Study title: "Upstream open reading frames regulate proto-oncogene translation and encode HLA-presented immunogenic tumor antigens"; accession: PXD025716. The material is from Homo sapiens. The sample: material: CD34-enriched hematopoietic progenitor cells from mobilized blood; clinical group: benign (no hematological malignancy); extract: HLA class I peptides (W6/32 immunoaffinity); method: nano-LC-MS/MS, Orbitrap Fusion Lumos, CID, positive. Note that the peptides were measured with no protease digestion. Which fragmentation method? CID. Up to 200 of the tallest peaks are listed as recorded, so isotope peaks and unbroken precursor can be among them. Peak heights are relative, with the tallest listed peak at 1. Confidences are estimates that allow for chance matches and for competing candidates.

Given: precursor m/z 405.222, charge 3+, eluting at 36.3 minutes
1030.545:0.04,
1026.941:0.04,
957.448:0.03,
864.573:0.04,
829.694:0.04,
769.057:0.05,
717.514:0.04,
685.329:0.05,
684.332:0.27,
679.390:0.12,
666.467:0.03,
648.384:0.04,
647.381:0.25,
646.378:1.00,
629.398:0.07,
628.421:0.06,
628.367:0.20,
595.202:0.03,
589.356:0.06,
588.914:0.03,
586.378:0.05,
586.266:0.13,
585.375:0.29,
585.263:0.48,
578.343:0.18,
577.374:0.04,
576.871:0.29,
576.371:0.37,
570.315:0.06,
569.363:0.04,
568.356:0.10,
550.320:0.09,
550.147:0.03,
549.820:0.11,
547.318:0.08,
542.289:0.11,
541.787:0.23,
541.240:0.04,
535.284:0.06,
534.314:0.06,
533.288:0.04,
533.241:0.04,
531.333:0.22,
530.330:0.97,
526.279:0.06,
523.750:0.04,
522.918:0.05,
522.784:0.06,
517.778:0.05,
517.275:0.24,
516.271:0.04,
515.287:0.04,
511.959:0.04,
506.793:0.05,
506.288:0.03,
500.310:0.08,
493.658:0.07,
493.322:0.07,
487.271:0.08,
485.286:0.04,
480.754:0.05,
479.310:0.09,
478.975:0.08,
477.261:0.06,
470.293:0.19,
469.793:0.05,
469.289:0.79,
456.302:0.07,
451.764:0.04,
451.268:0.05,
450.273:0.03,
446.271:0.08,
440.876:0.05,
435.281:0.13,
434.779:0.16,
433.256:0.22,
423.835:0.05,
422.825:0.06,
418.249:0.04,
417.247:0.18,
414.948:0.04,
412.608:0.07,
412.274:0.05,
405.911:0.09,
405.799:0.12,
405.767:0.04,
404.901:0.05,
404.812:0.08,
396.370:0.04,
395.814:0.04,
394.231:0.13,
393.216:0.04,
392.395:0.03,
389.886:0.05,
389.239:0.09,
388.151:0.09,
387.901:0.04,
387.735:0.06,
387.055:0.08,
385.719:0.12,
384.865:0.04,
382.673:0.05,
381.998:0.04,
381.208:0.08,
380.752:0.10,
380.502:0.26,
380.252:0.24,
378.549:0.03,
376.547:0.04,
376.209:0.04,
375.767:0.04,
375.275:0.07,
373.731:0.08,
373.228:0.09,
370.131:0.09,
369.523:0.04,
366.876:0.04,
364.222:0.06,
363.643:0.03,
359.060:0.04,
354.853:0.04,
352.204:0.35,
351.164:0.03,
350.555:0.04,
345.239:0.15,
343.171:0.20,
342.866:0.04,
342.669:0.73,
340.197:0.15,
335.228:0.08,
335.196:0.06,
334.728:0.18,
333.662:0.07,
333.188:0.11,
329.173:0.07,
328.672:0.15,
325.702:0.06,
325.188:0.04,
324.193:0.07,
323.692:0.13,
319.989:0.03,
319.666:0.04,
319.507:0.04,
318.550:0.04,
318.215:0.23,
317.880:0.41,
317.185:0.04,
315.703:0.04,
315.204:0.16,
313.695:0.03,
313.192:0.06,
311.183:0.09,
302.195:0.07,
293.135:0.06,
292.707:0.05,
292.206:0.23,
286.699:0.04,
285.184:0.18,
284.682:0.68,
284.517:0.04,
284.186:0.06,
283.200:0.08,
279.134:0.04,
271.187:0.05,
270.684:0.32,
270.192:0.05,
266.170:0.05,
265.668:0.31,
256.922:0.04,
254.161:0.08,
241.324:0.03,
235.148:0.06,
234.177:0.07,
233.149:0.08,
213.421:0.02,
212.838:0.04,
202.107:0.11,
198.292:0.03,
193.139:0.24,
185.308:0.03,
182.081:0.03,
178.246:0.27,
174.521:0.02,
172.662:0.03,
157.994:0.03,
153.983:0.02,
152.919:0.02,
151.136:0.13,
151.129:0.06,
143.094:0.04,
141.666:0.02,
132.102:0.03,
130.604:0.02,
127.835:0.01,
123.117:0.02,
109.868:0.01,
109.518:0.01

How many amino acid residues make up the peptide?
Peptide length = 10 residues.

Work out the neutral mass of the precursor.
The expression (m/z − 1.00728) × 3 evaluates to 1212.644 Da.

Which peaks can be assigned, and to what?
y1 132.10
y3 417.25
y4 530.33
y4++ 265.67
y5 629.40
y5++ 315.20
y8++ 480.75
b2 254.16
b5 585.26
b5++ 293.14
b6 684.33
b6++ 342.67
b8++ 477.26
b9++ 541.79
b6-H2O++ 333.66
y4++ 13C 266.17
y5++ 13C 315.70
b6++ 13C 343.17
y3 13C 418.25
y4 13C 531.33
b9++ 13C 542.29
b5 13C 586.27
b6 13C 685.33

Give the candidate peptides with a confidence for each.
1. RPSDEVIREL (0.99)

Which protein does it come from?
Inositol-tetrakisphosphate 1-kinase (ITPK1, Q13572), residues 256 to 265.

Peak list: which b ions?
b2, b5, b6, b8 and b9.

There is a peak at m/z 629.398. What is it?
You are looking at y5 at m/z 629.398, which corresponds to the last 5 residues (VIREL), charge 1+.